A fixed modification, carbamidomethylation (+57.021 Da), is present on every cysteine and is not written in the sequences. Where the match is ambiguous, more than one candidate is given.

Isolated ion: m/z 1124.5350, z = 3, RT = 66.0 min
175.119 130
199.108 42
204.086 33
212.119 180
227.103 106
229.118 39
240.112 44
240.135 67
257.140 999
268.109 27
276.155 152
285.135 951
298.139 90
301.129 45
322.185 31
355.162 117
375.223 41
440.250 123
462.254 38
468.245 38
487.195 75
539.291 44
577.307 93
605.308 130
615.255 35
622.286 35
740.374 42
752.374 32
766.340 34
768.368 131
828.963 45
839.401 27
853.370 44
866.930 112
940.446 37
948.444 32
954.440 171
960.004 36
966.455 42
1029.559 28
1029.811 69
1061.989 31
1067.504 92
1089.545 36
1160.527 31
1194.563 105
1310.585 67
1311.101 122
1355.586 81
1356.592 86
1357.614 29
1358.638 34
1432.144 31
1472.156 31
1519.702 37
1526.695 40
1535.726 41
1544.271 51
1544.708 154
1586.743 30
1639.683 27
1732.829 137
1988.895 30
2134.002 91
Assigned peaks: y2 276.155, y3 375.223, y4 462.254, y5 622.286, y6 2+ 355.162, y7 766.340, y8 853.370, y9 966.455, y11 1194.563, y16 1732.829, y16 2+ 866.930, y21 2134.002, y21 2+ 1067.504, y23 2+ 1160.527, y25 2+ 1310.585, y30 3+ 1029.811, b2 285.135, b7 752.374, y9-H2O 948.444, y19-NH3 1988.895, y26-NH3 2+ 1358.638, a2 257.140, internal PE-CO 199.108, internal PE 227.103, internal LD 229.118, internal PEA 298.139, internal HY 301.129, internal PEAGI 468.245, internal HYAD 487.195
Peptide: HFPEAGIHYADGATGDGRPLDVELSGSCSVEK
Match confidence: good, 90%
Chemical formula: C144H219N41O51S | Matched intensity: 62% | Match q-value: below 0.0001 | From protein: NADH dehydrogenase [ubiquinone] 1 alpha subcomplex subunit 10, mitochondrial (NDUFA10, A0ABI7X5N5) | Residues: 85-116 | Neutral mass: 3370.583 Da

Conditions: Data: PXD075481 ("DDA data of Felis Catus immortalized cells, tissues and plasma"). The sample analysed here came from Felis catus. For digestion, trypsin was used. Data were collected with HCD fragmentation on Q Exactive HF.